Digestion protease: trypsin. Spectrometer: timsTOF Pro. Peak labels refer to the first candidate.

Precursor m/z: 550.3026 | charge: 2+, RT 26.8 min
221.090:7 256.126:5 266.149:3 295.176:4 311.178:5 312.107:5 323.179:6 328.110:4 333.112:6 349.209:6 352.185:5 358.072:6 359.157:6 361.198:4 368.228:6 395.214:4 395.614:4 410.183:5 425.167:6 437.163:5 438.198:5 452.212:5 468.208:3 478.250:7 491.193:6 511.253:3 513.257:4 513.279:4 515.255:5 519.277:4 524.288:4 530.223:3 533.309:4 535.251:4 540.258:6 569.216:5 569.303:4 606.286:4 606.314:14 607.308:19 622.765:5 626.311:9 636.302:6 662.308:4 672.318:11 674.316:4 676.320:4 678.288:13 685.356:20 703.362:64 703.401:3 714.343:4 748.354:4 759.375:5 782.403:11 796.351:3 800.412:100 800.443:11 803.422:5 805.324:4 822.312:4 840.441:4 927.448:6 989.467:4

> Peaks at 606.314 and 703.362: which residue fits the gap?
They sit 97.048 apart, and that matches proline (P) (residue mass 97.053).

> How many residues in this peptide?
11 amino acid residues.

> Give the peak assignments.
{"y3": 349.21, "y7 2+": 352.19, "int GAET": 359.16, "int PPGAE": 452.21, "y4": 478.25, "b6-H2O": 533.31, "y6": 606.31, "y7-H2O": 685.36, "y7": 703.36, "y8-H2O": 782.40, "y8": 800.41}

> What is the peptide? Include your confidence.
VSLPPGAETTK
Match confidence: almost certain

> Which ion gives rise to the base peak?
That peak, m/z 800.412, is y8: the last 8 residues (PPGAETTK), charge 1+.

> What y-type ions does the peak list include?
y3, y4, y6, y7 and y8.

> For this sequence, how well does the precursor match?
With a calculated m/z of 550.3033, the error comes to -1.3 ppm.

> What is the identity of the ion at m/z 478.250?
You are looking at y4 at m/z 478.250, which corresponds to the last 4 residues (ETTK), charge 1+.